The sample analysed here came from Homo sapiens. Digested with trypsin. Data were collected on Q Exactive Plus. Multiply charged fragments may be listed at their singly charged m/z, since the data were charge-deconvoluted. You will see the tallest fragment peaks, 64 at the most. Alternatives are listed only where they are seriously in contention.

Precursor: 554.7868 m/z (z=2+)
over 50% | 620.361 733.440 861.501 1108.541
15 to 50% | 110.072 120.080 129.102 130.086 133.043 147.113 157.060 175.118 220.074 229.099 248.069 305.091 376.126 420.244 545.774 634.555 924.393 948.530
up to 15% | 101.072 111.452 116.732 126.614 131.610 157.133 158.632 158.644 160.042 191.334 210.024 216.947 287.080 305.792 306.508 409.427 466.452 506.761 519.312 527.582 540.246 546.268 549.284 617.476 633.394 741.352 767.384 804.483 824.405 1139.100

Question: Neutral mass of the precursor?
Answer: M = (m/z − 1.00728) × 2 = 1107.559 Da.

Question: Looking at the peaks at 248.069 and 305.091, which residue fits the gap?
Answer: Taking the difference yields 57.022, in agreement with glycine (G), residue mass 57.021.

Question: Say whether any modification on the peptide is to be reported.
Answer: Yes. To report: carbamidomethylation on C1.

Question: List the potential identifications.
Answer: C[+57.0215]SGALTVSSVK
Probability correct: 0.99

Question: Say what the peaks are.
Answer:
861.50	y9
620.36	y6
733.44	y7
220.07	a2
133.04	a1
248.07	b2
545.77	precursor-18^2+
147.11	y1
129.10	y1-18
948.53	y10
420.24	y4
305.09	b3
130.09	y1-17
376.13	b4
804.48	y8
546.27	precursor-17^2+
519.31	y5
287.08	b3-18